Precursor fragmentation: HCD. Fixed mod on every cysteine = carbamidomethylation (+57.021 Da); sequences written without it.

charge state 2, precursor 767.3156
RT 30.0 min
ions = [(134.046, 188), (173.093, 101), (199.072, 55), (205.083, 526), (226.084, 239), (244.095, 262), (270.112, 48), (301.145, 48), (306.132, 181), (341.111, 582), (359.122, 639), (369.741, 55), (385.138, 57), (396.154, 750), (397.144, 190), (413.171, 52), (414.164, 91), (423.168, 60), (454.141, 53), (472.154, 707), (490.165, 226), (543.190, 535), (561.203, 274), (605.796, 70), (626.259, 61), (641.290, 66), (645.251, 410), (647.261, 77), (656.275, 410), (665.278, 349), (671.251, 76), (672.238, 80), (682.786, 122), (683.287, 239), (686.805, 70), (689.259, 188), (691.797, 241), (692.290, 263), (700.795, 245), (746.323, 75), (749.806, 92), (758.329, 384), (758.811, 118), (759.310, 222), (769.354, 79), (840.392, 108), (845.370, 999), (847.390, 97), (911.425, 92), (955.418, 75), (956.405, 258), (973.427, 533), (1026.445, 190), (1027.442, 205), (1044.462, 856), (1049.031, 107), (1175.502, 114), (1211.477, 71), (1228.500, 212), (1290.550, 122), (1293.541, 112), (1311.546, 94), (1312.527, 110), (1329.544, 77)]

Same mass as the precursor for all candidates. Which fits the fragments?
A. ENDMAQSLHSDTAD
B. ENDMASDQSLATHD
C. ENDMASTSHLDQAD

Answer: A, ENDMAQSLHSDTAD. b and y ions matched: 20 for A, 10 for B and 13 for C.

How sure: 0.99
Annotation: [(134.046, "y1"), (173.093, "int. TA"), (205.083, "y2"), (226.084, "b2-H2O"), (244.095, "b2"), (306.132, "y3"), (341.111, "b3-H2O"), (359.122, "b3"), (472.154, "b4-H2O"), (490.165, "b4"), (543.190, "b5-H2O"), (561.203, "b5"), (645.251, "y6"), (656.275, "b12-H2O 2+"), (665.278, "b12 2+"), (671.251, "b6-H2O"), (672.238, "b6-NH3"), (689.259, "b6"), (691.797, "b13-H2O 2+"), (692.290, "b13-NH3 2+"), (700.795, "b13 2+"), (758.329, "y7"), (758.811, "prec-NH3 2+"), (845.370, "y8"), (955.418, "y9-H2O"), (956.405, "y9-NH3"), (973.427, "y9"), (1026.445, "b9"), (1027.442, "y10-NH3"), (1044.462, "y10"), (1175.502, "y11"), (1211.477, "b11-NH3"), (1228.500, "b11"), (1290.550, "y12"), (1311.546, "b12-H2O"), (1312.527, "b12-NH3"), (1329.544, "b12")]